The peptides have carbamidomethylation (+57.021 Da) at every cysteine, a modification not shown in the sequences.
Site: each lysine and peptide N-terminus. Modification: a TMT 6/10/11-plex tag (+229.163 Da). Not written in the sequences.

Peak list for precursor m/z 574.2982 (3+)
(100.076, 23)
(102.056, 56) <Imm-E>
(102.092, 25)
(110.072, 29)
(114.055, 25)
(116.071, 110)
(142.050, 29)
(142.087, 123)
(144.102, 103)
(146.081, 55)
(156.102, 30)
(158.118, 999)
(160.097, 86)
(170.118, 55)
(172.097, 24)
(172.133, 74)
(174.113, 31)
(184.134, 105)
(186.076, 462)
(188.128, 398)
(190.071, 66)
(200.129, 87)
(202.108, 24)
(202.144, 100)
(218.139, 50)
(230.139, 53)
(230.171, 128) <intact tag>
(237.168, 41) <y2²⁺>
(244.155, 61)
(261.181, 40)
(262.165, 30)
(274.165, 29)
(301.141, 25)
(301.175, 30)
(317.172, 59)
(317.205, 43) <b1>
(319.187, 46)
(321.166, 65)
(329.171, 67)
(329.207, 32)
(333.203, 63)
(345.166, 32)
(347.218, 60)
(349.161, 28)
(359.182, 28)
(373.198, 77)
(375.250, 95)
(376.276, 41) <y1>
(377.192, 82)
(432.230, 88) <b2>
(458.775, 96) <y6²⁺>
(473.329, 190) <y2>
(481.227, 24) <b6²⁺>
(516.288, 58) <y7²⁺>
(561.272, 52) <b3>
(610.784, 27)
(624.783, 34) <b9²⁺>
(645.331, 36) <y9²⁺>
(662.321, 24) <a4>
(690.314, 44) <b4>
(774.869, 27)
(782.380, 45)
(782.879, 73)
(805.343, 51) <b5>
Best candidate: SDEEDRASEPK
Confidence: confident, 99%
Runners-up: n/a
Formula: C65[13C]8H119N17[15N]2O28
Calculated mass: 1719.8681 Da
Backbone bonds with an ion: 8 of 10
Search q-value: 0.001
Taxon: Mus musculus
Observed mass: 1719.873 Da

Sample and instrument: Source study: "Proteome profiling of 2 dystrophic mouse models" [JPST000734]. The sample originates from Mus musculus. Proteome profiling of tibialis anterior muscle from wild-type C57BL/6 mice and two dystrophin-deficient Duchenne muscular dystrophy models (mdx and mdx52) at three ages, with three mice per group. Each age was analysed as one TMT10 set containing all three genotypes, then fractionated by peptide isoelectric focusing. Conditions of this sample: strain: C57BL/6 background; material: tibialis anterior muscle; health: mixed: healthy and Duchenne muscular dystrophy models; multiplexed genotypes: wild type, mdx, mdx52 (3 mice each); fraction: IEF fraction 26. Enzyme: trypsin. The fragmentation method was HCD, and the measurements were made on Q Exactive.